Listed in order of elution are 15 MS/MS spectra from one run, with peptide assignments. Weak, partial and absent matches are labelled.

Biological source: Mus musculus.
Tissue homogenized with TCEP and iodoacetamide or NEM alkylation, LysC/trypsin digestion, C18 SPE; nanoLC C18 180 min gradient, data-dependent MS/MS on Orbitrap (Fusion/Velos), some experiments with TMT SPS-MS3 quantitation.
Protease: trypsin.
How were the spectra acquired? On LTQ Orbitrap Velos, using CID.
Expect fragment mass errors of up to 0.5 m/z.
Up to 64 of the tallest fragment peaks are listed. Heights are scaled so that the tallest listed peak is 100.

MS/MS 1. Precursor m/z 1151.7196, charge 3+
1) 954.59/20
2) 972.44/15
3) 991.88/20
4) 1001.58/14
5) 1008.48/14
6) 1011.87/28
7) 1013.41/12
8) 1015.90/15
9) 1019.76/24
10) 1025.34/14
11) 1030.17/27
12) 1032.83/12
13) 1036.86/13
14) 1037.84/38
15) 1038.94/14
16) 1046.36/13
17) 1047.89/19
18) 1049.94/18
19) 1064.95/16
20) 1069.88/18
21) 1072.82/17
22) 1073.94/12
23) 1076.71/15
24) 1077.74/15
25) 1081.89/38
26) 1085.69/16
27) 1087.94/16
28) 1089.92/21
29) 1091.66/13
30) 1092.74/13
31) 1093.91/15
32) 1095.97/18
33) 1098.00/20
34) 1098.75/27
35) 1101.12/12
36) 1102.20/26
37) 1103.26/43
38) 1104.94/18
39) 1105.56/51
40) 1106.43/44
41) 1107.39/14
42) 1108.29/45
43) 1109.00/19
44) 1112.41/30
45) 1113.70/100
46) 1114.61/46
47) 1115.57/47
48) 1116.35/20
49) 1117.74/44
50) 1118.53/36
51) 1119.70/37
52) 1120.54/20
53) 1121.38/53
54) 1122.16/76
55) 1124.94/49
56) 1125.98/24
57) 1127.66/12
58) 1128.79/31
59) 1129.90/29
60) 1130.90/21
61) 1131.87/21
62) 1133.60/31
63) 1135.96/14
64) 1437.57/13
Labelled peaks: -
Likeliest peptide: unassigned

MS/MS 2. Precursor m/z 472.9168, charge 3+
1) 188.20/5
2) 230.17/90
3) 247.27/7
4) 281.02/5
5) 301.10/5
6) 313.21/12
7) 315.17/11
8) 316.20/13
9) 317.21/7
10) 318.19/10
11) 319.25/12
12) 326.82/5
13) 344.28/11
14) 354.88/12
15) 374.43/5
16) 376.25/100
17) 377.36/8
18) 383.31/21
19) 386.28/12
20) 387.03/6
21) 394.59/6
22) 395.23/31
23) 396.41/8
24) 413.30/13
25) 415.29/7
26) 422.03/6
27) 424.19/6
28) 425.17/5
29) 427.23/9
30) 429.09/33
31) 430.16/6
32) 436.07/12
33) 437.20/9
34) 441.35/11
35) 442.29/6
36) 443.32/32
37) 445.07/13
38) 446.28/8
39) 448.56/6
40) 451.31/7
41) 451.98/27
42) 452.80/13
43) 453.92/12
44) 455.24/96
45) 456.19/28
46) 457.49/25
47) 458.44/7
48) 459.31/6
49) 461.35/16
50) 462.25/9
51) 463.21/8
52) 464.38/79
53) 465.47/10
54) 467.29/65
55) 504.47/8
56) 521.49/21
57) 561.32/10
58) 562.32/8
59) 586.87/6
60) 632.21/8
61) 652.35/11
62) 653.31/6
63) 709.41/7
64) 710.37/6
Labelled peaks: -
Likeliest peptide: no reliable match

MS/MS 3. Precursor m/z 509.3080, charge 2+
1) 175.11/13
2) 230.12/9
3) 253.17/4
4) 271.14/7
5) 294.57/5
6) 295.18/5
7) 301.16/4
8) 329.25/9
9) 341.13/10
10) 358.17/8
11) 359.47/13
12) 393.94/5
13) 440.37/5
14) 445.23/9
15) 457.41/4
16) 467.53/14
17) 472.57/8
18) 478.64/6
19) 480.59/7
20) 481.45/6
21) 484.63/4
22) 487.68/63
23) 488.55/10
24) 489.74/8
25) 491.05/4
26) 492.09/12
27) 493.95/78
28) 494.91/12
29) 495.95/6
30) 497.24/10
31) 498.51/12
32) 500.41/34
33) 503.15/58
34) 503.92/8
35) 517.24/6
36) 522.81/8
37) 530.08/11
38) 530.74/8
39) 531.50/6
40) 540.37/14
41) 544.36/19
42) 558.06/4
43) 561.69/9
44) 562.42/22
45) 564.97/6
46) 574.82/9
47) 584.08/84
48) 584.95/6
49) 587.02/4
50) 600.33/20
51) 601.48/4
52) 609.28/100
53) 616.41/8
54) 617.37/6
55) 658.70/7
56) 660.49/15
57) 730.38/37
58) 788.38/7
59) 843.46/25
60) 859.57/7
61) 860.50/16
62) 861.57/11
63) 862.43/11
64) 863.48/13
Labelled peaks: -
Likeliest peptide: none found

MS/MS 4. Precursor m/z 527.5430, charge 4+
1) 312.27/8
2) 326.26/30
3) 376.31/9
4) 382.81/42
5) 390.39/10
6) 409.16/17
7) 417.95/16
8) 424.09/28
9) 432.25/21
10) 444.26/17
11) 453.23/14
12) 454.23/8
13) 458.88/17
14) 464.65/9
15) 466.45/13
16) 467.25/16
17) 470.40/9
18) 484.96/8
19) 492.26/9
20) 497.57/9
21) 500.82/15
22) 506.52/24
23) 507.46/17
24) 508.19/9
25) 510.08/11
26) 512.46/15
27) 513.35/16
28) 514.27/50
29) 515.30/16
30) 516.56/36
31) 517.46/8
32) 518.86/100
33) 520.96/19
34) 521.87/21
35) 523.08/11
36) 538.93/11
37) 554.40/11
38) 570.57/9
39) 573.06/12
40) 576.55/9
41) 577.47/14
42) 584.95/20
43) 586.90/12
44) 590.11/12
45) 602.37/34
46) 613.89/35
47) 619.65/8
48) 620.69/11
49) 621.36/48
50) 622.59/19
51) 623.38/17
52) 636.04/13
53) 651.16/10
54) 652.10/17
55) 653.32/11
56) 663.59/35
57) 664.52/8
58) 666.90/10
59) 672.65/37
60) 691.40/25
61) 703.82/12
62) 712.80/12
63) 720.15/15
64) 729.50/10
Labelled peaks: 691.40: y6, 470.40: y8++, 672.65: y12++, 514.27: b2, 326.26: b3++, 382.81: b4++, 516.56: b7++, 584.95: b8++, 515.30: b2 isotope
Likeliest peptide: [TMT6plex]-FHHLVPAHTFTNISTR
Conf.: 75%
Close rivals: none

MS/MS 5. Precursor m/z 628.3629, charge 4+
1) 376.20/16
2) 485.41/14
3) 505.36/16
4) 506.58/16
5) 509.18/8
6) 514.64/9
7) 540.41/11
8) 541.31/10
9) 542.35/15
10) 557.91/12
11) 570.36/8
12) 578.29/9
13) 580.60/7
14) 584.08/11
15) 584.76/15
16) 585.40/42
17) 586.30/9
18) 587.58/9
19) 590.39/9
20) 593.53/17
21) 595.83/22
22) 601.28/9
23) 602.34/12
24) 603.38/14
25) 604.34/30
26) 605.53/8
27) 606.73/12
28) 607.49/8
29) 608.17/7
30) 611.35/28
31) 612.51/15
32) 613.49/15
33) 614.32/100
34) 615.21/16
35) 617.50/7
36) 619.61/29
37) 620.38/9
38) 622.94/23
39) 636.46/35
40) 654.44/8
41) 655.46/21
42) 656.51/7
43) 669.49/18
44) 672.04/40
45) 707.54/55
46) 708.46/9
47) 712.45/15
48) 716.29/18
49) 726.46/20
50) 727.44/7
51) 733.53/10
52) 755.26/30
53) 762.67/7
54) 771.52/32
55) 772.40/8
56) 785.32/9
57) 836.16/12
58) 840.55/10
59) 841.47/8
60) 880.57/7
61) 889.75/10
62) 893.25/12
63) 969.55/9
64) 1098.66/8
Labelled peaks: -
Likeliest peptide: none found

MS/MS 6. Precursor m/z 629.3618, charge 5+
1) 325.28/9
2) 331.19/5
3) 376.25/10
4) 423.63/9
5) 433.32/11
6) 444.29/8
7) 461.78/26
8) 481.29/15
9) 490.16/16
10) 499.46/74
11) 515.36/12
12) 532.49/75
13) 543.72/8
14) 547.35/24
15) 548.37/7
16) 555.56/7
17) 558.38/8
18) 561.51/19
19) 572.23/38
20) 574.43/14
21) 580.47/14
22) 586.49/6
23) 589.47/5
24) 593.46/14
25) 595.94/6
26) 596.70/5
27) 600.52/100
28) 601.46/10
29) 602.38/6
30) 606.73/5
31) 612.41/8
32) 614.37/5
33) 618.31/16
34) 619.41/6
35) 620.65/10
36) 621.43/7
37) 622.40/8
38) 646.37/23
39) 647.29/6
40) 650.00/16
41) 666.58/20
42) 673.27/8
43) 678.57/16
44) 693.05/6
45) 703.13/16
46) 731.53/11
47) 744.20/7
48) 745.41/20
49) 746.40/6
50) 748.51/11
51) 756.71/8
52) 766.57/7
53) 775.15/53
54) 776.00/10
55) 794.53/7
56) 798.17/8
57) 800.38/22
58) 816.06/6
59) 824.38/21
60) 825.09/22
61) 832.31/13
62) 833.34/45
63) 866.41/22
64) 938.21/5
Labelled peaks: -
Likeliest peptide: unassigned

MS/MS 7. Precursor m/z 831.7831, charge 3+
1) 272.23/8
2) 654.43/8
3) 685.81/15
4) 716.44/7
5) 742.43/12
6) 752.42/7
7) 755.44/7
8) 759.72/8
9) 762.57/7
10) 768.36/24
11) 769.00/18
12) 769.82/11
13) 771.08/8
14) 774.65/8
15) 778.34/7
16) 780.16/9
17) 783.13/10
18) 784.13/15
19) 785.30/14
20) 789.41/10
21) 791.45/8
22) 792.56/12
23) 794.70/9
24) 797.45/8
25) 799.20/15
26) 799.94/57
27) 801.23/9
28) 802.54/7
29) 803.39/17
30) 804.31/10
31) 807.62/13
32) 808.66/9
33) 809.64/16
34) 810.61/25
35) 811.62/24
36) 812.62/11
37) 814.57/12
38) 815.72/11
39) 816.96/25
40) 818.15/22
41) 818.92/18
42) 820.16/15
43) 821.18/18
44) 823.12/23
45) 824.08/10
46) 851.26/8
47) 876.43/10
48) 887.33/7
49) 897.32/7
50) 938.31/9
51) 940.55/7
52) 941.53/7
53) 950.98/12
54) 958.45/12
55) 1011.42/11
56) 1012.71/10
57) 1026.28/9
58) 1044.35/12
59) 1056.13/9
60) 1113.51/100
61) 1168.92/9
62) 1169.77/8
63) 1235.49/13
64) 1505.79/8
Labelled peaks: 958.45: y7, 685.81: y11++, 816.96: b15++, 1011.42: b19++, 940.55: y7-H2O, 941.53: y7-NH3, 768.36: b6 or b14++
Likeliest peptide: [TMT6plex]-GPPGDDVSVASPNIPETGTPK[TMT6plex]
Conf.: 60%
Close rivals: none

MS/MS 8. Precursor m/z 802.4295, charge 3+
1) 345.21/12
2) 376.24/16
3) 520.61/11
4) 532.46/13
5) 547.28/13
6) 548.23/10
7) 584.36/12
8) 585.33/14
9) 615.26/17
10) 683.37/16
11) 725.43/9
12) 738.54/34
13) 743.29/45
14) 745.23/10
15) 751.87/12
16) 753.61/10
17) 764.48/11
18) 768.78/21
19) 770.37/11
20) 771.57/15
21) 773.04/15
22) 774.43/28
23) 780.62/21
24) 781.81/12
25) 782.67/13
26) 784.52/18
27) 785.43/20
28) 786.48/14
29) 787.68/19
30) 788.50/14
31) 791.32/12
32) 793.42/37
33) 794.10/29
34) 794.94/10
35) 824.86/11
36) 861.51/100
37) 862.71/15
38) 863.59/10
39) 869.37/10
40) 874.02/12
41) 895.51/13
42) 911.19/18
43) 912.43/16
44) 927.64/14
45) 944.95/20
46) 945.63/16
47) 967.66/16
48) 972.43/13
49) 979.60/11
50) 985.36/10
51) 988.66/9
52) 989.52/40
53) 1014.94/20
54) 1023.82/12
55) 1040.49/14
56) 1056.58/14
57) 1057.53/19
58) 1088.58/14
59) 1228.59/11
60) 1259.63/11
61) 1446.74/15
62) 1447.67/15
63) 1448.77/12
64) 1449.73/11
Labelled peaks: -
Likeliest peptide: unidentified

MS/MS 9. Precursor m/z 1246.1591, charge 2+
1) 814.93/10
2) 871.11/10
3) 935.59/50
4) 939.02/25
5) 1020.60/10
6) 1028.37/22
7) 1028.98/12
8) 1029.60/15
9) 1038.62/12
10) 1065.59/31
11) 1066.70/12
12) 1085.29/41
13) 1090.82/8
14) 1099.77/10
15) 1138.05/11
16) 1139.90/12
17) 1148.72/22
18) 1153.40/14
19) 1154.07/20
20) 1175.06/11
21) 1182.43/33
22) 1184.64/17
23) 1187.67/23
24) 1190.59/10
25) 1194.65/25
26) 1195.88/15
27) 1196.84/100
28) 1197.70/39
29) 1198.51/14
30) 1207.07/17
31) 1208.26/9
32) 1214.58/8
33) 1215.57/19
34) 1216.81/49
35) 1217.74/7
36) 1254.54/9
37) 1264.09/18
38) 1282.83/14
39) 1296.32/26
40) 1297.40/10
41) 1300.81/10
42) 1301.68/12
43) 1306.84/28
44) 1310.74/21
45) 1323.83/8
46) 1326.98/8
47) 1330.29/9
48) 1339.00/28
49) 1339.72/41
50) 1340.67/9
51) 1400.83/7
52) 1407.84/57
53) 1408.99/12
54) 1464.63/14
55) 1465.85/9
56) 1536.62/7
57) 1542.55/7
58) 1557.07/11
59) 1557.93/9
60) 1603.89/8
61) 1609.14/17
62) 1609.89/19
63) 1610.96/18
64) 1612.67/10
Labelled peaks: -
Likeliest peptide: not identified

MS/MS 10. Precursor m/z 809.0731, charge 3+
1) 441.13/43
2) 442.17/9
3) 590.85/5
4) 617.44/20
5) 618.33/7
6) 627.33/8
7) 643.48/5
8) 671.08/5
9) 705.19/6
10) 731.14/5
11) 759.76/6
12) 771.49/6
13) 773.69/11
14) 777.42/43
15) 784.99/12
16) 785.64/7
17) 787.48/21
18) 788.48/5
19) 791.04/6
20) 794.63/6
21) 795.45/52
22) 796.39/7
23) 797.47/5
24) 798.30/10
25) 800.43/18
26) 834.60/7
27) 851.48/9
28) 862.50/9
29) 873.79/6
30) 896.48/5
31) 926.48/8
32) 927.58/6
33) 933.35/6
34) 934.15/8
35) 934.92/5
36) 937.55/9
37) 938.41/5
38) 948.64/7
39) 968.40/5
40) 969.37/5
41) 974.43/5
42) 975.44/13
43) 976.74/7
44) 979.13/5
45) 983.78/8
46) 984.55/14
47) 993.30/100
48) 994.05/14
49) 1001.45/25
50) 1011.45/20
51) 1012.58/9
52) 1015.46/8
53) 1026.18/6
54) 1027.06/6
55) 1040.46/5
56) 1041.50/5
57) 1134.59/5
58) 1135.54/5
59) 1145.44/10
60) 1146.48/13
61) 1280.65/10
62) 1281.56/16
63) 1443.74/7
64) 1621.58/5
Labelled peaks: 441.13: y3, 1145.44: y10, 896.48: b8, 1011.45: b9, 1280.65: b12, 993.30: b19++, 442.17: y3 isotope, 1012.58: b9 isotope
Likeliest peptide: [TMT6plex]-APASPTAADPATPQDPPGLPPC[Nethylmaleimide]
Conf.: 60%
Close rivals: none

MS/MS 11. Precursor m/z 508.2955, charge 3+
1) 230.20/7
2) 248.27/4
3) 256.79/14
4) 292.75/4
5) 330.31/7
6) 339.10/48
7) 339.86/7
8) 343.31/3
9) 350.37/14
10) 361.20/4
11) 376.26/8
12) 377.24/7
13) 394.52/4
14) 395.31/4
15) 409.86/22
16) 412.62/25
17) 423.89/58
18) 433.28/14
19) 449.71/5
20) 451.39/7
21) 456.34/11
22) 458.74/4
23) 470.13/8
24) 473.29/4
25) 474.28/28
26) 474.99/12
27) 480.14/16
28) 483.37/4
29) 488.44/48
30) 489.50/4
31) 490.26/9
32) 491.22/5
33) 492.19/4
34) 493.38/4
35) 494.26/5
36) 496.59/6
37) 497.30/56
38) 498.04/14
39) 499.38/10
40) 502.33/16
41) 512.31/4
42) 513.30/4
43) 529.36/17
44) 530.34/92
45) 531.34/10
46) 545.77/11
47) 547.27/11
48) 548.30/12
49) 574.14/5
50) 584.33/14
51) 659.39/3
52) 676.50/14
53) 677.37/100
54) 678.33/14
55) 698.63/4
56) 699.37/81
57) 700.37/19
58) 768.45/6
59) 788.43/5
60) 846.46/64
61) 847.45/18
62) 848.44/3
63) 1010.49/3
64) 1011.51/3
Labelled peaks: 376.26: y1, 433.28: y2, 548.30: y3, 677.37: y4, 339.10: y4++, 846.46: b5, 423.89: b5++, 488.44: b6++, 545.77: b7++, 530.34: y3-H2O, 659.39: y4-H2O, 502.33: prec-H2O+++, 531.34: y3-H2O isotope, 678.33: y4 isotope, 847.45: b5 isotope
Likeliest peptide: [TMT6plex]-FEARIEDGK[TMT6plex]
Conf.: 85%
Close rivals: none
Mods: a TMT 6/10/11-plex tag on the N-terminus and a TMT 6/10/11-plex tag on K9; Mass error: +5.9 ppm

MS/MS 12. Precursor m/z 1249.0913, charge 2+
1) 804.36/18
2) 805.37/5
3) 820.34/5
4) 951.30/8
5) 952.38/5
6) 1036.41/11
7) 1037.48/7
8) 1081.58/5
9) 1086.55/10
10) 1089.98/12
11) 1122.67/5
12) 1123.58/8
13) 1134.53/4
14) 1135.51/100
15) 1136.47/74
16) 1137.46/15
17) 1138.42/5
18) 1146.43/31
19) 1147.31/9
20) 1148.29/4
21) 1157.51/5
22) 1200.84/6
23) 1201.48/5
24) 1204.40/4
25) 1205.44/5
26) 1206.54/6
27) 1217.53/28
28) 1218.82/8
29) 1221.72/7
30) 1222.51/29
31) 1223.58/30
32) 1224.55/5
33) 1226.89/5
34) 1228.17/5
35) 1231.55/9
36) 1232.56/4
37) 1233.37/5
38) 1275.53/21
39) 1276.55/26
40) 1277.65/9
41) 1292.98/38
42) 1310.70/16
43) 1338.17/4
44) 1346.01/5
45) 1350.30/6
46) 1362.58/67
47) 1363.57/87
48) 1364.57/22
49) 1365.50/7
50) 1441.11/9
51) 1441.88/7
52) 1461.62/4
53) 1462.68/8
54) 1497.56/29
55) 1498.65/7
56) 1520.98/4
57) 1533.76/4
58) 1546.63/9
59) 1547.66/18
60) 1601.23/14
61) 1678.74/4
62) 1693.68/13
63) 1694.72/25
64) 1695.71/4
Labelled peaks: 804.36: y7, 951.30: y8, 1275.53: y11, 1362.58: y12, 1461.62: y13, 1036.41: b7, 1135.51: b8, 1222.51: b9, 1546.63: b12, 1693.68: b13, 1204.40: b9-H2O, 805.37: y7 isotope, 952.38: y8 isotope, 1037.48: b7 isotope, 1136.47: b8 isotope
Likeliest peptide: [TMT6plex]-STGC[Nethylmaleimide]DFAVSPNLM[Oxidation]PMQQIST
Conf.: 90%
Close rivals: none
Mods: a TMT 6/10/11-plex tag on the N-terminus, N-ethylmaleimide on C4 and oxidation on M13; Mass error: +5.7 ppm

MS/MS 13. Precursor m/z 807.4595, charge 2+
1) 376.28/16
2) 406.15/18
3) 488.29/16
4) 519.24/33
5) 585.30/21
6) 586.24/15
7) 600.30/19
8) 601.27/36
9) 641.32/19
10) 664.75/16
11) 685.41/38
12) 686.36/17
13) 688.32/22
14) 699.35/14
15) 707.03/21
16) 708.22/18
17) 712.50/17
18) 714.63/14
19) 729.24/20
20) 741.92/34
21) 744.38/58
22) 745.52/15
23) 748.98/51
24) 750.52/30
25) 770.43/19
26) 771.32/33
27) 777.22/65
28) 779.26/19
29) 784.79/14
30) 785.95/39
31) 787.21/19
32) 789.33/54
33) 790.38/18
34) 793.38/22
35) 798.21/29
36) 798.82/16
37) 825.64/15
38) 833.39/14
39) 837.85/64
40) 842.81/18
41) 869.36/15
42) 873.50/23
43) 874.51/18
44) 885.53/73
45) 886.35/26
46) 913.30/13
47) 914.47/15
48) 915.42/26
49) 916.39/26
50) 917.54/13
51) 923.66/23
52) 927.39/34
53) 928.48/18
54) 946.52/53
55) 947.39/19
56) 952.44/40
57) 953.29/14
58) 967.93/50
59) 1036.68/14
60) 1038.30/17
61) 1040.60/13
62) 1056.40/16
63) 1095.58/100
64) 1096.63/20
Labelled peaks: -
Likeliest peptide: unidentified

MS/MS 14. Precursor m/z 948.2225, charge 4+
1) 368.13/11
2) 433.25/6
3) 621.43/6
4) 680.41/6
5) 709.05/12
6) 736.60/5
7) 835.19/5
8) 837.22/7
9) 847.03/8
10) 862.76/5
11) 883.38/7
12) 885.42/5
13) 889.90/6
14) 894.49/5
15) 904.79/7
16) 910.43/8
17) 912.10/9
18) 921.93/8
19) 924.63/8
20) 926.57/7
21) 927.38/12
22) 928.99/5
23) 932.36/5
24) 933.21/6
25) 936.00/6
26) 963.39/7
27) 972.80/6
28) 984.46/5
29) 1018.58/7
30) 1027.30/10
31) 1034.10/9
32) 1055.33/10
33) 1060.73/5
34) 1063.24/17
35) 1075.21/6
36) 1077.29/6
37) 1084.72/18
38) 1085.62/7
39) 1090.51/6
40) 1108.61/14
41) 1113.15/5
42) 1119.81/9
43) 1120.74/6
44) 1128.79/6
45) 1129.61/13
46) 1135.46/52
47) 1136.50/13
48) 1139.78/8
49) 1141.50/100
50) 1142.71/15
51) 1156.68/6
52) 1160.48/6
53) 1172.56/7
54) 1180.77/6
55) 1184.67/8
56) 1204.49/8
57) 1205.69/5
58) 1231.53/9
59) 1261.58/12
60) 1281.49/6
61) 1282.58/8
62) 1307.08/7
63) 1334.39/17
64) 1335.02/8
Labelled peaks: -
Likeliest peptide: none found

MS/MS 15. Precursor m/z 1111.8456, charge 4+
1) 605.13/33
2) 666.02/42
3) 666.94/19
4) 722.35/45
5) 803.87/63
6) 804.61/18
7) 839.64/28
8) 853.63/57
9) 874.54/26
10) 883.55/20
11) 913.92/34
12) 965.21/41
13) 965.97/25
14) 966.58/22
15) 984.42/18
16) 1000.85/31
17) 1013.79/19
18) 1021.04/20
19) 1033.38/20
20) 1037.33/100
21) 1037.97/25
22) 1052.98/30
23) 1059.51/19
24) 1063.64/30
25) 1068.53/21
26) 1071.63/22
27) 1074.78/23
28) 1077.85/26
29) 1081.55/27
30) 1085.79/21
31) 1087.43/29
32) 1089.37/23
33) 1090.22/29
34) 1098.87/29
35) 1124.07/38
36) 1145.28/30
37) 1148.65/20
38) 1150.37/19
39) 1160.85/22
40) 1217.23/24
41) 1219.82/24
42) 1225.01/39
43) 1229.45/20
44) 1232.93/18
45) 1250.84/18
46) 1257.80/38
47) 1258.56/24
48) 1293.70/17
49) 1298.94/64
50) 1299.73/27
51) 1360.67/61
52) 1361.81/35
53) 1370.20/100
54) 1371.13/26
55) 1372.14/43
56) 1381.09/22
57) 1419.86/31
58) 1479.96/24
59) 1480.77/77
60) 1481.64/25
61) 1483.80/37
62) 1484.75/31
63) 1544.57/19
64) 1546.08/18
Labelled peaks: -
Likeliest peptide: no confident match